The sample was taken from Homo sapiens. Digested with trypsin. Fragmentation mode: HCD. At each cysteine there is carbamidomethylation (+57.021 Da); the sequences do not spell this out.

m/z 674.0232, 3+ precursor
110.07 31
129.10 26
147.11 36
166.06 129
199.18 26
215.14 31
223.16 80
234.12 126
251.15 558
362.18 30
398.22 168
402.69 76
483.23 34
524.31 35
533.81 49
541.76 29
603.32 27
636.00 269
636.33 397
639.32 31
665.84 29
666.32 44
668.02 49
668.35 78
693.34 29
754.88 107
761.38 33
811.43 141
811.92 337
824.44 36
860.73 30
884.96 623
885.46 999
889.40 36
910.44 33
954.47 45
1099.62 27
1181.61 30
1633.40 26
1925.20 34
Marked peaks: y1 +K at 147.11, y4 +TYL at 524.31, y13++ at 754.88, y14++ +I at 811.43, y15++ +F at 884.96, y16+++ +H at 636.00, b2 +IH at 251.15, b3 +F at 398.22, b8 at 954.47, y1-H2O at 129.10, a2 at 223.16, imm(H) at 110.07, y16+++ 13C at 636.33, y14++ 13C at 811.92, y15++ 13C at 885.46
Candidates, best first: {"IHFIEAQDLQGKDTYLK picked at isotope +1": "very likely, 90%"}
Mods: none | Formula: C92H143N23O28 | Explained intensity: 78% | Backbone bonds with an ion: 7 of 16 | Organism: Homo sapiens | Residues the ladder does not order: E5-D8, L9-D13, T14-L16